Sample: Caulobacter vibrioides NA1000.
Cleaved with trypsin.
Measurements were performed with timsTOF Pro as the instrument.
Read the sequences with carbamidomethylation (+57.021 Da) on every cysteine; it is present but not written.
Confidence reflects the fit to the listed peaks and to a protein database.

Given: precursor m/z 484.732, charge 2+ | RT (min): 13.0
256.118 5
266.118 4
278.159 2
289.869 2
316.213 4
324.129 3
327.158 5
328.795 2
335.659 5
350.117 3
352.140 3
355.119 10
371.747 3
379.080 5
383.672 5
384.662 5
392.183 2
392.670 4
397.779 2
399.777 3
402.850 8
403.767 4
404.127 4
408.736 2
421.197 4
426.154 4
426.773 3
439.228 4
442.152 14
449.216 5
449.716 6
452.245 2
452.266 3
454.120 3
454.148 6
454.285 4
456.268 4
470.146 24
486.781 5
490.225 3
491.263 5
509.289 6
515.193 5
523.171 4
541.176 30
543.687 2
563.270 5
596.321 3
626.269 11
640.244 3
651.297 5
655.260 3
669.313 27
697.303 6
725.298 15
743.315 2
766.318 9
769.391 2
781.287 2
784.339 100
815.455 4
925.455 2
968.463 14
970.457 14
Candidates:
- AIDCGHAPK (firm)
Modified residues: only the fixed ones
Formula: C40H65N13O13S
Monoisotopic mass: 967.4546 Da
Cleavages seen: 6 of 8
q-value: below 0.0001
Source protein: 23S rRNA methyltransferase (CCNA_01245, A0A0H3C6W2)
Protein positions: 43-51
Taxon: Caulobacter vibrioides
Specificity: one end was not made by the enzyme
Order not fixed by the main ion series: H6-A7, P8-K9
Identified fragments:
452.266 y4
509.289 y5
669.313 y6
784.339 y7
392.670 y7(2+)
449.216 y8(2+)
725.298 b7
766.318 y7-18
383.672 y7-18(2+)
697.303 a7
968.463 precursor
355.119 int. CGH
426.154 int. CGHA
470.146 int. DCGH